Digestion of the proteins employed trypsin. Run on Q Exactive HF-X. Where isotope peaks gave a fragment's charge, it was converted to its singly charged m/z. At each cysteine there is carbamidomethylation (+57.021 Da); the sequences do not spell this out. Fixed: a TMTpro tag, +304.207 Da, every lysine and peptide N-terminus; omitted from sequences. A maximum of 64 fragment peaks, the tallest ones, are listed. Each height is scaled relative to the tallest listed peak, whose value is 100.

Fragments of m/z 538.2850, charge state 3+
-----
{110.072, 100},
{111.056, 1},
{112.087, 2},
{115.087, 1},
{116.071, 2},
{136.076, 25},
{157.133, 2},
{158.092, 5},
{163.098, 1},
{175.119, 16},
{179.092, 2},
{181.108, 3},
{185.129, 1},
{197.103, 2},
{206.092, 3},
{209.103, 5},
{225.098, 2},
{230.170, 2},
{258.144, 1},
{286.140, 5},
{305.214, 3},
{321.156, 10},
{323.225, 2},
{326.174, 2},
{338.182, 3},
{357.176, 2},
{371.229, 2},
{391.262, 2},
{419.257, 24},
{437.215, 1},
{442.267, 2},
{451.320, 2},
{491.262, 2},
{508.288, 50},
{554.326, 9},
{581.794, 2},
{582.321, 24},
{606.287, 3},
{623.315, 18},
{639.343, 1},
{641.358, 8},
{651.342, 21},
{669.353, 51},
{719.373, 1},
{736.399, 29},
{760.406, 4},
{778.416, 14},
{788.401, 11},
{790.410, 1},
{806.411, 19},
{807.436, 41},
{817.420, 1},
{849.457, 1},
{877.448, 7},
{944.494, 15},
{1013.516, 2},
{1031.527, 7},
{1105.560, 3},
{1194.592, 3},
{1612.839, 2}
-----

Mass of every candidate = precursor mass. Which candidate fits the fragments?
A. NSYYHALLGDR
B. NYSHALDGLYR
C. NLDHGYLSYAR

B
A count of matched b and y ions gives 5 for A, 16 for B and 3 for C.

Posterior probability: 99%
Peak identities: 110.07 Imm-H | 112.09 Imm-R-17 | 136.08 Imm-Y | 157.13 internal-AL-28 | 158.09 y1-17 | 175.12 y1 | 181.11 internal-HA-28 | 185.13 internal-AL | 197.10 internal-SH-28 | 209.10 internal-HA | 225.10 internal-SH | 286.14 internal-LDG | 305.21 cleaved tag | 321.16 y2-17 | 338.18 y2 | 357.18 internal-ALDG | 391.26 a1 | 419.26 b1 | 437.22 internal-HALD | 491.26 y4-17 | 508.29 y4 | 554.33 a2 | 581.79 b8(2+) | 582.32 b2 | 606.29 y5-17 | 623.32 y5 | 641.36 a3 | 651.34 b3-18 | 669.35 b3 | 719.37 y6-17 | 736.40 y6 | 778.42 a4 | 788.40 b4-18 | 790.41 y7-17 | 806.41 b4 | 807.44 y7 | 849.46 a5 | 877.45 b5 | 944.49 y8 | 1013.52 y9-18 | 1031.53 y9 | 1105.56 b7 | 1194.59 y10 | 1612.84 precursor